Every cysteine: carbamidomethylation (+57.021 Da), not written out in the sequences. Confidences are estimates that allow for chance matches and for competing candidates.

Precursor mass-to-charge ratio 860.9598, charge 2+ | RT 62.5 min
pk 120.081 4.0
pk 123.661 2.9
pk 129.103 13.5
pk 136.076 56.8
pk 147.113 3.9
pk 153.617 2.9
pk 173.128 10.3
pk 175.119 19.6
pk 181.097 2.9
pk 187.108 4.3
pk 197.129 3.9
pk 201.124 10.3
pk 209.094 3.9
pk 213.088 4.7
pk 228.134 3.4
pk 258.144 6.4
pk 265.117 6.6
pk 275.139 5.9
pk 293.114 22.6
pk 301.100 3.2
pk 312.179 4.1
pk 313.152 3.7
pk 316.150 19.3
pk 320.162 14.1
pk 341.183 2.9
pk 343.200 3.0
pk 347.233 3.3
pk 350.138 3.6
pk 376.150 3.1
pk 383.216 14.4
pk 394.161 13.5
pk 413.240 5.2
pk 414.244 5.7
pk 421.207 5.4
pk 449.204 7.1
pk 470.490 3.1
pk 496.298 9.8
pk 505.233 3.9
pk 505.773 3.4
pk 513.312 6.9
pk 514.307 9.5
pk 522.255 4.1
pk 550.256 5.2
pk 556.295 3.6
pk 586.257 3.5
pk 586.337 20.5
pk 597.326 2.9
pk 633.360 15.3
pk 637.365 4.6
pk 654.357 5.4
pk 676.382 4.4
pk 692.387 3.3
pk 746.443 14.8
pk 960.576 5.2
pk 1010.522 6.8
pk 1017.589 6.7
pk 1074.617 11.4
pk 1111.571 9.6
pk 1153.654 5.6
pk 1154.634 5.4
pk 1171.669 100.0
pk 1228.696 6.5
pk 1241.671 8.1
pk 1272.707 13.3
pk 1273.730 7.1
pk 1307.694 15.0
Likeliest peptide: GVYETPGGTLIHIAHR
How sure: firm, 99%
PTMs: none; Matched intensity: 65%; Cleavages seen: 12 of 15; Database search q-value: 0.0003; Neutral mass: 1719.905 Da
Fragment ions: 175.119 = y1, 312.179 = y2, 383.216 = y3, 496.298 = y4, 633.360 = y5, 746.443 = y6, 960.576 = y8, 1017.589 = y9, 1074.617 = y10, 1171.669 = y11, 586.337 = y11 2+, 1272.707 = y12, 320.162 = b3, 449.204 = b4, 550.256 = b5, 1153.654 = y11-H2O, 1154.634 = y11-NH3, 692.387 = y13-H2O 2+, 129.103 = a2, 421.207 = a4, 522.255 = a5, 265.117 = YE-CO internal, 293.114 = YE internal, 313.152 = TPGG internal, 376.150 = YET-H2O internal, 394.161 = YET internal, 136.076 = immonium Y

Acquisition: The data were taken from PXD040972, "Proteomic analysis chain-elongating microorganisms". Sample conditions: organism: Clostridium kluyveri-dominated enrichment culture; material: cell pellet; medium: mineral medium. For digestion, trypsin was used. Note that the data were acquired on Q Exactive with HCD fragmentation.